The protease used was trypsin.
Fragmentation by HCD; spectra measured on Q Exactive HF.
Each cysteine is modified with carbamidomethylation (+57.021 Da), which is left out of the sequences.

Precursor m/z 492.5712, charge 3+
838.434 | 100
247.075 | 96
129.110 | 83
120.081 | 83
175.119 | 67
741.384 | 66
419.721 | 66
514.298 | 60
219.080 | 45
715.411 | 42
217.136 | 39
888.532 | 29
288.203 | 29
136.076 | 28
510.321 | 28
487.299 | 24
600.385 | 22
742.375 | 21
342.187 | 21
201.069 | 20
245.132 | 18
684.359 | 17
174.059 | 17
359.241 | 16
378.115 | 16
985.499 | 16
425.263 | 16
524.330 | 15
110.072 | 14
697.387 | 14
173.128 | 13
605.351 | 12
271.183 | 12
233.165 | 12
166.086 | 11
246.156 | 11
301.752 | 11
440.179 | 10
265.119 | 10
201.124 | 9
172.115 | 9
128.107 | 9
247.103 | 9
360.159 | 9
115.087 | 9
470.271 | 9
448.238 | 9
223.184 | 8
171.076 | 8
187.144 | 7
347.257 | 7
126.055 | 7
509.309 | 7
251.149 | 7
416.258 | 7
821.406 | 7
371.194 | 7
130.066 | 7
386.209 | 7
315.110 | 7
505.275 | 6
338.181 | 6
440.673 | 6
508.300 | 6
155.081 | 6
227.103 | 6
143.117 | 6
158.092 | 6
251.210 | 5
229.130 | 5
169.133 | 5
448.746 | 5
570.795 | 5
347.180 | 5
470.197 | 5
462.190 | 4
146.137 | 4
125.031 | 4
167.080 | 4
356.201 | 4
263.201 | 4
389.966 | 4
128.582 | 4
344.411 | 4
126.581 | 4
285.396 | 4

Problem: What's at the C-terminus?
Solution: It is arginine (R).

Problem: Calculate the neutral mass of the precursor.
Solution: Neutral mass: 1474.692 Da; formula: (m/z − 1.00728) × 3.

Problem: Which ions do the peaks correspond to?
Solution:
mz,ion
175.119,y1+
288.203,y2+
425.263,y3+
524.330,y4+
684.359,y5+
741.384,y6+
371.194,y6++
838.434,y7+
419.721,y7++
985.499,y8+
247.075,b2+
378.115,b3+
158.092,y1-NH3+
821.406,y7-NH3+
219.080,a2+
155.081,internal-PG
217.136,internal-ML-CO
245.132,internal-ML
251.149,internal-HL
315.110,internal-PGC
360.159,internal-DML
110.072,imm(H)
120.081,imm(F)

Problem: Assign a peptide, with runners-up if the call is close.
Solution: MDMLFPGCVHLR (prob. 0.99)

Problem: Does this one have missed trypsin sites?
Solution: It has none.

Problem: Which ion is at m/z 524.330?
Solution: m/z: 524.330 | Ion: y4+ | Description: the last 4 residues (VHLR), charge 1+

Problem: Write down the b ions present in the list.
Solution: b2 and b3.

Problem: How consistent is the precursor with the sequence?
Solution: Computed m/z 492.5701, giving +2.3 ppm error.